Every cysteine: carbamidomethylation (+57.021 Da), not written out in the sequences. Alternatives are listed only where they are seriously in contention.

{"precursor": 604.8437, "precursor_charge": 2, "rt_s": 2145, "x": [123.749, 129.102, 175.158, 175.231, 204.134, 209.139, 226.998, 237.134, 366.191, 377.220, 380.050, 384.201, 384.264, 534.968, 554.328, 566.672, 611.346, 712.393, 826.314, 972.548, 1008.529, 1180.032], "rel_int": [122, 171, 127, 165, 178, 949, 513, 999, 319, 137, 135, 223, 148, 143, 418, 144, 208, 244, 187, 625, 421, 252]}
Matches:
* HVFLTGPPGVGK [99%]
Modified residues: none
Molecular formula: C57H89N15O14
Calculated mass: 1207.6713 Da
Intensity explained: 63%
Bond coverage: 6 of 11
Precursor neutral mass: 1207.673 Da
Matched peaks:
ion	m/z
y1-H2O	129.10
y2	204.13
a2	209.14
b2	237.13
b3-H2O	366.19
b3	384.20
y6	554.33
y7	611.35
y8	712.39
y10	972.55

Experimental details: Organism(s): Homo sapiens. Recorded for this sample: treatment: bait: KAT6A-TIF2 fusion. Protease used: trypsin. The peptide ions were fragmented by HCD; the mass spectrometer was Orbitrap Exploris 480.